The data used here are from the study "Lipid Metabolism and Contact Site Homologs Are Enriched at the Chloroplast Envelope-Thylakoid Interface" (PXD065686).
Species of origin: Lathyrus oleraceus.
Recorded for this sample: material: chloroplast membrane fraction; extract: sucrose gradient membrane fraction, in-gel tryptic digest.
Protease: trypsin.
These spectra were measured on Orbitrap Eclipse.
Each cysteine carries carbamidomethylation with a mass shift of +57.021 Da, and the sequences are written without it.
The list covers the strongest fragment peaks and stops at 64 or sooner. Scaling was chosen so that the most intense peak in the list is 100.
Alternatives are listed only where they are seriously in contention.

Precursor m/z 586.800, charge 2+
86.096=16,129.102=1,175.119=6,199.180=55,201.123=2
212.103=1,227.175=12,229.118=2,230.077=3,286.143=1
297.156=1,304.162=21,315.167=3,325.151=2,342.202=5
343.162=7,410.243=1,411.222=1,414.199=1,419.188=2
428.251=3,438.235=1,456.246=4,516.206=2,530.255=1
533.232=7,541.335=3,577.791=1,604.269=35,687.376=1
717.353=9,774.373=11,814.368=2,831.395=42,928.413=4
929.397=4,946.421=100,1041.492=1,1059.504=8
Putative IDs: {"LLDGGIANDER": "near certain"}
Formula: C48H81N15O19
Fragment ions:
- imm(L/I), 86.10
- y1, 175.12
- a2, 199.18
- LD-28 internal, 201.12
- b2, 227.18
- LD internal, 229.12
- ND internal, 230.08
- y2, 304.16
- b3, 342.20
- LDGG internal, 343.16
- IAND internal, 414.20
- y3, 419.19
- a5, 428.25
- b5-18, 438.24
- b5, 456.25
- y4-17, 516.21
- y10^2, 530.26
- y4, 533.23
- prec-18^2, 577.79
- y5, 604.27
- y6, 717.35
- y7, 774.37
- y8-17, 814.37
- y8, 831.40
- y9-18, 928.41
- y9-17, 929.40
- y9, 946.42
- y10-18, 1041.49
- y10, 1059.50